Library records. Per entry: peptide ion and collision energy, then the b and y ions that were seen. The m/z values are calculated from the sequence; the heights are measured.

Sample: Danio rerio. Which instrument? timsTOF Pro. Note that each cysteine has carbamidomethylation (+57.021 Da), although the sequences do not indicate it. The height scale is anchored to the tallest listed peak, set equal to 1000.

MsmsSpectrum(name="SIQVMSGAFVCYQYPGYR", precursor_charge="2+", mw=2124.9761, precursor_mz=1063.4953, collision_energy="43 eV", mzs=[201.1234, 329.1819, 338.1823, 428.2504, 492.2565, 559.2908, 646.3229, 655.3198, 703.3444, 774.3815, 783.3784, 921.4499, 946.4418, 1020.5182, 1106.4724, 1180.5490, 1205.5408, 1352.6093, 1471.6708], intensities=[1000, 849, 830, 849, 1000, 698, 717, 962, 170, 453, 528, 377, 660, 547, 660, 490, 490, 396, 189], annotation=["b2", "b3", "y2", "b4", "y4", "b5", "b6", "y5", "b7", "b8", "y6", "b9", "y7", "b10", "y8", "b11", "y9", "y10", "b13"])

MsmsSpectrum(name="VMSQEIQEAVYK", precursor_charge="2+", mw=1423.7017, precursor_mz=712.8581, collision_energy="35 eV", mzs=[231.1162, 310.1761, 318.1482, 409.2445, 446.2068, 480.2816, 575.2494, 609.3243, 688.3334, 737.3828, 816.3920, 850.4669, 979.5095, 1016.4717, 1107.5681, 1194.6001, 1325.6406], intensities=[662, 1000, 485, 735, 676, 382, 529, 897, 132, 147, 177, 132, 177, 353, 382, 265, 147], annotation=["b2", "y2", "b3", "y3", "b4", "y4", "b5", "y5", "b6", "y6", "b7", "y7", "y8", "b9", "y9", "y10", "y11"])

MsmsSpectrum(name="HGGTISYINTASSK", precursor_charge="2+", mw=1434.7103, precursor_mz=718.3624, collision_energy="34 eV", mzs=[234.1448, 252.1091, 321.1768, 353.1568, 392.2140, 466.2408, 493.2617, 553.2729, 607.3046, 716.3362, 720.3887, 829.4203, 883.4520, 943.4632, 970.4840, 1044.5109, 1083.5681, 1115.5480, 1184.6157, 1202.5801, 1241.6372, 1298.6587], intensities=[729, 329, 450, 500, 286, 1000, 500, 836, 693, 979, 393, 700, 322, 386, 364, 64, 614, 150, 150, 150, 157, 64], annotation=["y2", "b3", "y3", "b4", "y4", "b5", "y5", "b6", "y6", "b7", "y7", "b8", "y8", "b9", "y9", "b10", "y10", "b11", "y11", "b12", "y12", "y13"])

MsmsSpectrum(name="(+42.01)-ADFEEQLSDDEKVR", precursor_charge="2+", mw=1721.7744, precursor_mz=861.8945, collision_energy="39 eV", mzs=[229.0819, 274.1874, 376.1503, 402.2823, 505.1929, 531.3250, 634.2355, 646.3519, 761.3788, 762.2941, 848.4108, 875.3781, 961.4949, 1089.5535, 1218.5961], intensities=[85, 924, 198, 387, 1000, 472, 509, 613, 321, 462, 311, 236, 453, 698, 94], annotation=["b2", "y2", "b3", "y3", "b4", "y4", "b5", "y5", "y6", "b6", "y7", "b7", "y8", "y9", "y10"])

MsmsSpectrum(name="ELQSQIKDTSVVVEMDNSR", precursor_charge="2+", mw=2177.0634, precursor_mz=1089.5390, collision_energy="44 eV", mzs=[371.1925, 376.1939, 458.2245, 491.2209, 586.2831, 622.2614, 699.3672, 751.3040, 827.4622, 850.3723, 942.4891, 949.4407, 1043.5367, 1048.5092, 1130.5688, 1135.5411, 1229.6372, 1236.5889, 1328.7056, 1351.6158, 1479.7108], intensities=[392, 292, 508, 354, 138, 485, 662, 546, 385, 1000, 362, 508, 269, 261, 261, 269, 231, 408, 85, 85, 177], annotation=["b3", "y3", "b4", "y4", "b5", "y5", "b6", "y6", "b7", "y7", "b8", "y8", "b9", "y9", "b10", "y10", "b11", "y11", "b12", "y12", "y13"])

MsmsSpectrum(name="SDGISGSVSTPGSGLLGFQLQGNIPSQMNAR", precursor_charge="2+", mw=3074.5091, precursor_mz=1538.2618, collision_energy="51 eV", mzs=[360.1990, 460.2038, 491.2395, 517.2253, 604.2573, 619.2980, 703.3257, 706.3301, 790.3577, 803.3829, 891.4054, 916.4669, 1030.5099, 1045.4796, 1087.5312, 1132.5117, 1189.5331, 1215.5898, 1302.6172, 1328.6740, 1415.7013, 1603.8009, 1619.7911, 1660.8224], intensities=[171, 700, 443, 714, 714, 271, 428, 286, 657, 186, 857, 1000, 129, 414, 129, 571, 271, 300, 628, 757, 500, 400, 129, 157], annotation=["y3", "b5", "y4", "b6", "b7", "y5", "b8", "y6", "b9", "y7", "b10", "y8", "y9", "b12", "y10", "b13", "b14", "y11", "b15", "y12", "b16", "y14", "b18", "y15"])

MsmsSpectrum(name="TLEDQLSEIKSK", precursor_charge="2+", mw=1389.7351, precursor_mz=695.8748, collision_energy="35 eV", mzs=[234.1448, 459.2086, 475.3239, 587.2672, 604.3665, 691.3985, 787.3832, 804.4825, 932.5411, 1176.6107], intensities=[95, 305, 1000, 232, 305, 926, 232, 726, 95, 116], annotation=["y2", "b4", "y4", "b5", "y5", "y6", "b7", "y7", "y8", "y10"])

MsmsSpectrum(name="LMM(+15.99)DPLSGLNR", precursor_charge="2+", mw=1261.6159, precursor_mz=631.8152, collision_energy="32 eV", mzs=[245.1318, 289.1619, 392.1672, 402.2459, 459.2674, 507.1942, 546.2994, 604.2469, 659.3835, 717.3310, 756.4363, 871.4632, 974.4686, 1018.4986, 1149.5391], intensities=[478, 414, 459, 90, 1000, 270, 775, 81, 216, 198, 522, 162, 369, 90, 189], annotation=["b2", "y2", "b3", "y3", "y4", "b4", "y5", "b5", "y6", "b6", "y7", "y8", "b9", "y9", "y10"])

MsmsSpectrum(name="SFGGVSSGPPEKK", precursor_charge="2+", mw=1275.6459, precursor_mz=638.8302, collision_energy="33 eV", mzs=[235.1077, 275.2078, 292.1292, 349.1506, 448.2191, 501.3031, 535.2511, 598.3559, 622.2831, 655.3774, 679.3046, 742.4094, 776.3574, 829.4414, 873.4101, 928.5098, 985.5313, 1002.4527, 1042.5527, 1130.5476], intensities=[323, 1000, 363, 814, 355, 202, 298, 516, 339, 943, 169, 500, 339, 726, 97, 153, 81, 298, 395, 81], annotation=["b2", "y2", "b3", "b4", "b5", "y4", "b6", "y5", "b7", "y6", "b8", "y7", "b9", "y8", "b10", "y9", "y10", "b11", "y11", "b12"])

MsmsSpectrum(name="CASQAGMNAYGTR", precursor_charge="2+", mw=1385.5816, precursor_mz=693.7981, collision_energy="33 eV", mzs=[232.0750, 276.1666, 319.1071, 333.1881, 447.1656, 496.2514, 518.2028, 567.2885, 681.3315, 812.3719, 869.3934, 940.4305, 1068.4891, 1155.5211, 1226.5582], intensities=[579, 562, 351, 509, 965, 702, 386, 526, 421, 351, 1000, 790, 158, 211, 754], annotation=["b2", "y2", "b3", "y3", "b4", "y4", "b5", "y5", "y6", "y7", "y8", "y9", "y10", "y11", "y12"])

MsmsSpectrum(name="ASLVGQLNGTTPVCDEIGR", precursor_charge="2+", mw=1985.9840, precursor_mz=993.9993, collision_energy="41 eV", mzs=[232.1404, 272.1605, 345.2245, 371.2289, 428.2504, 474.2671, 556.3090, 589.2940, 669.3930, 749.3246, 783.4359, 840.4574, 941.5051, 945.4459, 1042.5527, 1046.4935, 1147.5413, 1204.5626, 1238.6740, 1318.6056], intensities=[352, 972, 620, 845, 1000, 605, 887, 253, 732, 465, 859, 169, 127, 873, 127, 352, 394, 141, 155, 253], annotation=["y2", "b3", "y3", "b4", "b5", "y4", "b6", "y5", "b7", "y6", "b8", "b9", "b10", "y8", "b11", "y9", "y10", "y11", "b13", "y12"])

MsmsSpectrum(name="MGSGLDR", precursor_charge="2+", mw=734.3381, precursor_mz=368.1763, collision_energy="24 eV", mzs=[290.1459, 333.1227, 403.2299, 460.2514, 547.2834, 604.3049], intensities=[158, 18, 82, 235, 335, 1000], annotation=["y2", "b4", "y3", "y4", "y5", "y6"])